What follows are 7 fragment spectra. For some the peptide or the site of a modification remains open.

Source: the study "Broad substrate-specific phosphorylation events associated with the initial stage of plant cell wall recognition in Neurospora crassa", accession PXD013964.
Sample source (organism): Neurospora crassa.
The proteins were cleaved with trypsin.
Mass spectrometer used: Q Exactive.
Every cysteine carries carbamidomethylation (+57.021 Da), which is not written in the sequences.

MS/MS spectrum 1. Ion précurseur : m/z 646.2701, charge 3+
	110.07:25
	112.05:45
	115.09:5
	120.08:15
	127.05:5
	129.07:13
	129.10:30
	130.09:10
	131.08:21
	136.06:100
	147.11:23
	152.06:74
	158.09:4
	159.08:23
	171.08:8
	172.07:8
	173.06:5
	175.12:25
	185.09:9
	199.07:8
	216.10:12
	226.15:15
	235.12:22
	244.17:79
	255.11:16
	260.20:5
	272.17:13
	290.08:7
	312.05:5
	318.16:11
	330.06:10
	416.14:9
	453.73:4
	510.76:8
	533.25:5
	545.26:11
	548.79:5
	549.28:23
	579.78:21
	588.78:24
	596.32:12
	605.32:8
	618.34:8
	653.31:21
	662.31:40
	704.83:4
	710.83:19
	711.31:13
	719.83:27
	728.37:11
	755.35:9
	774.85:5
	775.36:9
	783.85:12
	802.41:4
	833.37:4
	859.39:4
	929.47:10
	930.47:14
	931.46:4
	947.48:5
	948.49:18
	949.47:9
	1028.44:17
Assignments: 175.12: y1 | 549.28: y4 | 453.73: y8^2 | 510.76: y9^2 | 711.31: y12^2 | 159.08: b2 | 158.09: y1-17 | 802.41: y7-17 | 545.26: y10-98^2 | 588.78: y11-98^2 | 662.31: y12-98^2 | 719.83: y13-98^2 | 755.35: y14-98^2 | 783.85: y15-98^2 | 255.11: b3-18 | 131.08: a2 | 120.08: imm F
Best candidate: TGNGADFSS[+79.9663]NSGGRPYNR
How sure: high
Also possible: TGNGADFS[+79.9663]SNSGGRPYNR (very low)
Too few site-determining ions to place the modification firmly.
Monoisotopic mass: 1935.7861 Da
Share of listed intensity explained: 27%
Neutral mass: 1935.788 Da

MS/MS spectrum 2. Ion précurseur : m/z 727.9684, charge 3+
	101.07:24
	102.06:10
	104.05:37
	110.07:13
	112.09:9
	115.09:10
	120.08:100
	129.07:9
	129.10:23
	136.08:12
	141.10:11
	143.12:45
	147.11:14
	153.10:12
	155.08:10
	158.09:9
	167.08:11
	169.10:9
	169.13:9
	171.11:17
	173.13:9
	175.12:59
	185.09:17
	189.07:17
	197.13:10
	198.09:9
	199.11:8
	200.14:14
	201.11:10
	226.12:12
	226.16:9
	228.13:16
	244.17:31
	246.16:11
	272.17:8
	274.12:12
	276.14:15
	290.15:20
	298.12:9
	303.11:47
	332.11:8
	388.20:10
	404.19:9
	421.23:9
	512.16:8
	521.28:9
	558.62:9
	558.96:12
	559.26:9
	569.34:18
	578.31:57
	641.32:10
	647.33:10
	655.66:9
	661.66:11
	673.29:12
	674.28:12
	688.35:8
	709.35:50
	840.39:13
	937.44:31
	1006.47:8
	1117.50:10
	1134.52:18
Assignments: 175.12: y1 | 246.16: y2 | 521.28: y4 | 578.31: y5 | 709.35: y6 | 840.39: y7 | 937.44: y8 | 189.07: b2 | 303.11: b3 | 158.09: y1-17 | 1006.47: y9-98 | 1134.52: y10-98 | 200.14: int(NI-28) | 228.13: int(NI) | 276.14: int(FQ) | 101.07: imm Q | 104.05: imm M | 112.09: imm R-17 | 120.08: imm F
Best candidate: MGNIDGSFQQS[+79.9663]PMMGFQAR
How sure: very high
Also possible: nothing close
Monoisotopic mass: 2180.8843 Da
Share of listed intensity explained: 50%
Neutral mass: 2180.883 Da

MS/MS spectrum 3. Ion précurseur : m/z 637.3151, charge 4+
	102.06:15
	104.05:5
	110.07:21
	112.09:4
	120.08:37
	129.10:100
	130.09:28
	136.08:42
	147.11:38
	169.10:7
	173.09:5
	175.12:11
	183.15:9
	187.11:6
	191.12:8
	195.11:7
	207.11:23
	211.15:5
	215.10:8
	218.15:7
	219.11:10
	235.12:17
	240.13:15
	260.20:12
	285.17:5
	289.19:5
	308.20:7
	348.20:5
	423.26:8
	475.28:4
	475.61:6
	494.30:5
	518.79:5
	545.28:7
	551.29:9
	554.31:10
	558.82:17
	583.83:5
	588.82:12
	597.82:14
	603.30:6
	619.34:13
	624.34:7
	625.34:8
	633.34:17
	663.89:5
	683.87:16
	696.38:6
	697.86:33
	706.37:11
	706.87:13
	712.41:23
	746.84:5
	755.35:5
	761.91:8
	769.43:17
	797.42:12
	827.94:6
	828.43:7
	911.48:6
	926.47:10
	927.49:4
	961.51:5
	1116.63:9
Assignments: 147.11: y1 | 260.20: y2 | 423.26: y3 | 494.30: y4 | 625.34: y5 | 696.38: y6 | 797.42: y7 | 926.47: y8 | 285.17: b2 | 603.30: b10^2 | 746.84: b13^2 | 129.10: y1-18 | 130.09: y1-17 | 518.79: b9-98^2 | 554.31: b10-98^2 | 597.82: b11-98^2 | 633.34: b12-98^2 | 697.86: b13-98^2 | 761.91: b14-98^2 | 102.06: imm E | 104.05: imm M | 112.09: imm R-17 | 136.08: imm Y
Best candidate: RQSRPQS[+79.9663]TIASAEKETAMAYIK
How sure: low
Also possible: RQS[+79.9663]RPQSTIASAEKETAMAYIK (very low); RQSRPQST[+79.9663]IASAEKETAMAYIK (very low)
Too few site-determining ions to place the modification firmly.
Neutral mass: 2545.231 Da

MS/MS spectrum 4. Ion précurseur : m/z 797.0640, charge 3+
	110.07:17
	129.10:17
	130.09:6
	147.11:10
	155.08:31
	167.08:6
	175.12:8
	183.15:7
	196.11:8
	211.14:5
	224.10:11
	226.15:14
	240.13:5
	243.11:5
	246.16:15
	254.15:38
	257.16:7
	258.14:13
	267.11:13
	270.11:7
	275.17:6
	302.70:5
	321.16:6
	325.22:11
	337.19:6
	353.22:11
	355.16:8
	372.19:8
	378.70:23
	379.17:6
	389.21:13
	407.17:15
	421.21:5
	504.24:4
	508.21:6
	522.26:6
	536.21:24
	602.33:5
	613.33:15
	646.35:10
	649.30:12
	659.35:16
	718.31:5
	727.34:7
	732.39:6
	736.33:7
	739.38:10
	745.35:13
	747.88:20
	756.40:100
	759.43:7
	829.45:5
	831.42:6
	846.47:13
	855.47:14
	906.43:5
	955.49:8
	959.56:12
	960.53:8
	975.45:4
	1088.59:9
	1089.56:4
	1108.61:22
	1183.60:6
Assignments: 175.12: y1 | 246.16: y2 | 602.33: y6 | 659.35: y7 | 756.40: y8 | 378.70: y8^2 | 855.47: y9 | 1108.61: y12 | 739.38: y8-17 | 224.10: b3-98 | 321.16: b4-98 | 745.35: b8-98 | 955.49: b10-98 | 1183.60: b12-98 | 254.15: int(PGV) | 353.22: int(PGVV) | 421.21: int(PPPE) | 522.26: int(PPPET)
Best candidate: GS[+79.9663]PPPPETPIVEPGVVPGGGIEAR
How sure: low
Also possible: GSPPPPET[+79.9663]PIVEPGVVPGGGIEAR (very low)
Too few site-determining ions to place the modification firmly.
Neutral mass: 2388.170 Da

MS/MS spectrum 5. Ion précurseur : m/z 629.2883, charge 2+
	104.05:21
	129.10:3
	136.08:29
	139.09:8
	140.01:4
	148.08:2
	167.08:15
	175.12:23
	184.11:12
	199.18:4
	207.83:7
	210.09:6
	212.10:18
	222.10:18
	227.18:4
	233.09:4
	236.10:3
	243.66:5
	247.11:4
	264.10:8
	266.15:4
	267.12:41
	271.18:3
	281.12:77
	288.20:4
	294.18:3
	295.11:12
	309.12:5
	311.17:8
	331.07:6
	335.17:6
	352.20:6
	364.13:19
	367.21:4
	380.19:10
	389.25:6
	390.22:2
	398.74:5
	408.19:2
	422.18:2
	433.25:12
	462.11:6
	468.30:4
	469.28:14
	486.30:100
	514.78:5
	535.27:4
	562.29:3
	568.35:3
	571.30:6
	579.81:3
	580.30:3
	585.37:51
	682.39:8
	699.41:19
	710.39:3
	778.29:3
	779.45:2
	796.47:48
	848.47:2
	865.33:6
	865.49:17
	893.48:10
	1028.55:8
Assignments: 175.12: y1 | 288.20: y2 | 389.25: y3 | 486.30: y4 | 585.37: y5 | 699.41: y6 | 796.47: y7 | 398.74: y7^2 | 295.11: b2 | 462.11: b3 | 271.18: y2-17 | 468.30: y4-18 | 469.28: y4-17 | 568.35: y5-17 | 682.39: y6-17 | 779.45: y7-17 | 865.49: y8-98 | 433.25: y8-98^2 | 1028.55: y9-98 | 514.78: y9-98^2 | 364.13: b3-98 | 267.12: a2 | 580.30: p-98^2 | 184.11: int(PN-28) | 212.10: int(PN) | 311.17: int(PNV) | 331.07: int(YS[+79.9663]) | 104.05: imm M | 136.08: imm Y
Best candidate: MYS[+79.9663]PNVPTLR
How sure: very high
Also possible: nothing close
Monoisotopic mass: 1256.5625 Da
Share of listed intensity explained: 66%
Neutral mass: 1256.562 Da

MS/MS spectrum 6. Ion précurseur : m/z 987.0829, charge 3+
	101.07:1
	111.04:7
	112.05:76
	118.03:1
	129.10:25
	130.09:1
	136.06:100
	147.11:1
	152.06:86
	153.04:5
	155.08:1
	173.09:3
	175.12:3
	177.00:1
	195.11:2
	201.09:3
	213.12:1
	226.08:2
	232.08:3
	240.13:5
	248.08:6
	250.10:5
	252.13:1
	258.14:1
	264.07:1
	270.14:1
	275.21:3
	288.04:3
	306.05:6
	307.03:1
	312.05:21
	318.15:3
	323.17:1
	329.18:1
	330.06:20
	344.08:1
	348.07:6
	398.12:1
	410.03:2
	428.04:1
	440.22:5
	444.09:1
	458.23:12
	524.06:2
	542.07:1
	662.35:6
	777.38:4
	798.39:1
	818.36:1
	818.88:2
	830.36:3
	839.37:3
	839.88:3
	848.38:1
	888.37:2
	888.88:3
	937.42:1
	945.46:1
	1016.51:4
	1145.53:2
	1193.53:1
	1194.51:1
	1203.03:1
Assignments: 147.11: y1 | 275.21: y2 | 662.35: y6 | 777.38: y7 | 201.09: b2 | 329.18: b3 | 458.23: b4 | 798.39: b8 | 129.10: y1-18 | 130.09: y1-17 | 945.46: y9-98 | 1016.51: y10-98 | 1145.53: y11-98 | 440.22: b4-18 | 173.09: a2 | 101.07: imm Q
Best candidate: AEKEPATASSGEEQADDEAS[+79.9663]VDGSQDKK
How sure: high
Also possible: nothing close
Monoisotopic mass: 2958.2251 Da
Share of listed intensity explained: 15%
Neutral mass: 2958.227 Da

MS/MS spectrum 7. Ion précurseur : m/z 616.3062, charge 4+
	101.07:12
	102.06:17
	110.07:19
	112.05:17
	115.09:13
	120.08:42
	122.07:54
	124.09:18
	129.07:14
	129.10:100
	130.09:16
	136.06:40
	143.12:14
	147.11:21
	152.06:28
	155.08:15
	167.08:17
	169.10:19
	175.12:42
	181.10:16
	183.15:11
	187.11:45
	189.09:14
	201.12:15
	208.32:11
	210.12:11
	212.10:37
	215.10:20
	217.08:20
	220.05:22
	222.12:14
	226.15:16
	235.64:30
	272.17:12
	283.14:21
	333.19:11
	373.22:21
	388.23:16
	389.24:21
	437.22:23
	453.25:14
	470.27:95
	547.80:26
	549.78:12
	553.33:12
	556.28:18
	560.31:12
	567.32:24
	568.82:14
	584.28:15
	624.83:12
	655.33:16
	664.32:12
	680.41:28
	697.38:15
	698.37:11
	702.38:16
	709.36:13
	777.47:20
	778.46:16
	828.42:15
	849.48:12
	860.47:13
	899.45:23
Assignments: 175.12: y1 | 373.22: y3 | 470.27: y4 | 235.64: y4^2 | 680.41: y6 | 777.47: y7 | 389.24: y7^2 | 169.10: b3^2 | 709.36: b12^2 | 453.25: y4-17 | 547.80: b10-98^2 | 181.10: a2 | 283.14: int(PQG) | 101.07: imm Q | 110.07: imm H
Best candidate: [-17.0265]-QPKPQGHLRS[+79.9663]PKST[+79.9663]PPLPPTR
How sure: low
Also possible: [-17.0265]-QPKPQGHLRS[+79.9663]PKS[+79.9663]TPPLPPTR (very low)
Too few site-determining ions to place the modification firmly.
Neutral mass: 2461.196 Da